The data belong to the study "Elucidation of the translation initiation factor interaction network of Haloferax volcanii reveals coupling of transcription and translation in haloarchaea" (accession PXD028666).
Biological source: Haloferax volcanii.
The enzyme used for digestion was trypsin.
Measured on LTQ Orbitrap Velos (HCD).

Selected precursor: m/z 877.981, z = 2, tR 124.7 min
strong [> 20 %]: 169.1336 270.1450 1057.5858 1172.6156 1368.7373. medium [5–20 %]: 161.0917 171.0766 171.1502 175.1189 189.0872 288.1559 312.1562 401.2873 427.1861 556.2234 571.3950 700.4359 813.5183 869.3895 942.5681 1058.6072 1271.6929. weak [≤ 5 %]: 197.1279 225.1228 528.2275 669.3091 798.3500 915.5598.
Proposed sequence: STVVPVDDELEAVLLR
Match probability: 99%
Other possibilities: n/a
PTMs: none | Explained intensity: 92% | Bonds covered: 12 of 15 | Precursor neutral mass: 1753.947 Da
Explained peaks:
a2	161.09
internal VP-CO	169.13
b2-H2O	171.08
y1	175.12
b2	189.09
internal VP	197.13
b3-H2O	270.15
b3	288.16
internal PVD	312.16
y3	401.29
internal PVDD	427.19
internal PVDDE	556.22
y5	571.40
internal PVDDEL	669.31
y6	700.44
y7	813.52
y8	942.57
y9	1057.59
y10	1172.62
y11	1271.69
y12	1368.74